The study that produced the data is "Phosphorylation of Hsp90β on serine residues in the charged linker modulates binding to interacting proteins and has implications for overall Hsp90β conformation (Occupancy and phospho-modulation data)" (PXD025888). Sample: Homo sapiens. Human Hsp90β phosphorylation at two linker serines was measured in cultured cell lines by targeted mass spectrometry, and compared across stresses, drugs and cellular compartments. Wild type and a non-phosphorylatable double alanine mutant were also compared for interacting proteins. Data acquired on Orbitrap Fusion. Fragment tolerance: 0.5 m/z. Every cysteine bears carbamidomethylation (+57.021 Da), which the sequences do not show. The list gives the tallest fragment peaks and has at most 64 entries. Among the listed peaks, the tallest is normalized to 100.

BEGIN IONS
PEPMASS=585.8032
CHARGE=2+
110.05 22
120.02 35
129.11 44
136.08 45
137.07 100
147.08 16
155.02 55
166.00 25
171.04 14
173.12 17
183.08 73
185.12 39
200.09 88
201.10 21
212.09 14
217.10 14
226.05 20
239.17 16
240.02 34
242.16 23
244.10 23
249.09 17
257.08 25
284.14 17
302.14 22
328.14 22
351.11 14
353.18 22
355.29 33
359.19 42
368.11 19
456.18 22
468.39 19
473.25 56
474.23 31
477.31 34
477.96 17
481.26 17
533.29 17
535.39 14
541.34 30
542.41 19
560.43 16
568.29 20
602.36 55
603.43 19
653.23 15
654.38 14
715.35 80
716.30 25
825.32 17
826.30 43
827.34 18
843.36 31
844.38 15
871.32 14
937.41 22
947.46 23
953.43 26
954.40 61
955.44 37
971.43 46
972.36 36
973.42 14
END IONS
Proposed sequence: AQQQLENGFK[Label:13C(6)15N(2)]
Estimated confidence: confident, 99%
Mods: a heavy SILAC label on K10 | Monoisotopic mass: 1169.5920 Da | Precursor mass error: -0.2 ppm | Explained intensity: 46% | Organism: Homo sapiens | Order not fixed by the main ion series: A1-Q2
Fragment annotation:
y1-H2O	137.07
b2	200.09
y6	715.35
b2-NH3	183.08
y4	473.25
y1	155.02
y5	602.36
y8	971.43
y3	359.19
y8 iso1	972.36
imm(F)	120.02
y7	843.36
y8-H2O	953.43
y6 iso1	716.30
y2	302.14
b3	328.14
b4	456.18
y5 iso1	603.43
y2-H2O	284.14
y7 iso1	844.38